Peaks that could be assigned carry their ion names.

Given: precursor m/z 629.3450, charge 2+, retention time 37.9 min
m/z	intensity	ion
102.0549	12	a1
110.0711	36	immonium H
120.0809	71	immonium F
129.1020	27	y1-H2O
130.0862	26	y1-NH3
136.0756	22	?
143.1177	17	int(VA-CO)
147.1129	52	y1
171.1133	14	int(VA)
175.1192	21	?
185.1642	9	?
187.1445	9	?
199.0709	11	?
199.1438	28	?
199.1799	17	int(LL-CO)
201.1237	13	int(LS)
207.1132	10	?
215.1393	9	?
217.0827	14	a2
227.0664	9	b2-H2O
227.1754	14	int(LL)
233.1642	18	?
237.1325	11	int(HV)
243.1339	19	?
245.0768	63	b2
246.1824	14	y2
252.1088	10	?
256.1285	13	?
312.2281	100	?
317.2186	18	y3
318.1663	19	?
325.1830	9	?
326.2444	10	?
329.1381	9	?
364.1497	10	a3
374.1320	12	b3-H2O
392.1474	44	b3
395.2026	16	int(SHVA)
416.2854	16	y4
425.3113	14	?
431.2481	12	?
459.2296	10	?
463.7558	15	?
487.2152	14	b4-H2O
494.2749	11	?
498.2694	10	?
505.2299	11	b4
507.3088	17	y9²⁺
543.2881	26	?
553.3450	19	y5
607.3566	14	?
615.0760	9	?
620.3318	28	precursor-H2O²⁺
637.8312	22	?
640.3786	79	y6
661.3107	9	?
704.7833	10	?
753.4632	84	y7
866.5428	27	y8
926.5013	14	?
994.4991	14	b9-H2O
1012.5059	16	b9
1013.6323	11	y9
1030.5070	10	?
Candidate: EDFLLSHVAVK (prob. 0.99)
Formula: C58H92N14O17 | Theoretical neutral mass: 1256.6765 Da | Mass error: -0.8 ppm | Explained intensity: 62% | Precursor neutral mass: 1256.675 Da

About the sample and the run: Experimental condition: run type: standard. Ions fragmented via HCD. The sample consists of synthetic peptides.